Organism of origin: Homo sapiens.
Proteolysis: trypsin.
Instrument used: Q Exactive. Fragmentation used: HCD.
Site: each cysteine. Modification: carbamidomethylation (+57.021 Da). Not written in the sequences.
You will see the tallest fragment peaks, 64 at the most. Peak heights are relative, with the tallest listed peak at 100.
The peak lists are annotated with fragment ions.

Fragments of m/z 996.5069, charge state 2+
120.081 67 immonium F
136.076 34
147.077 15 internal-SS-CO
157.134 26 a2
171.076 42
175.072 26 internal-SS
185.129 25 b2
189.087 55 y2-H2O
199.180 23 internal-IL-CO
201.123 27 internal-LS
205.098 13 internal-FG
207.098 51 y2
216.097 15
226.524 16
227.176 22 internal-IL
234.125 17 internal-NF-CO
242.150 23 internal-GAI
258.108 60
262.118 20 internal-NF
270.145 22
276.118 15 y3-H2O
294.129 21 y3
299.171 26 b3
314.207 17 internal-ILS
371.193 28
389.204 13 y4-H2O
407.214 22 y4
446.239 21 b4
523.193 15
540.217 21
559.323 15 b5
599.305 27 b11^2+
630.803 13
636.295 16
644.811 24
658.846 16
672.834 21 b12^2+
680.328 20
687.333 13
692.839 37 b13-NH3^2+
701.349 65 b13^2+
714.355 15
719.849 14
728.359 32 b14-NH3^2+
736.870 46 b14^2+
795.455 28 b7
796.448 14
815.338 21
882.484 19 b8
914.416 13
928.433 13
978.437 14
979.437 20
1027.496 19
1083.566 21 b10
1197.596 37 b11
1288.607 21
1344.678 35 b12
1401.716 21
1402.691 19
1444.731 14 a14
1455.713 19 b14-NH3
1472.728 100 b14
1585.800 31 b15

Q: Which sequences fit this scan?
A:
1) LANFLVHSSNNFGAILSST, 0.99

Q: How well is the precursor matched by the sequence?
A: The m/z calculates to 996.5129, so the error is -6.0 ppm.

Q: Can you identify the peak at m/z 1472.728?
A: You are looking at b14 at m/z 1472.728, which corresponds to the first 14 residues (LANFLVHSSNNFGA), charge 1+.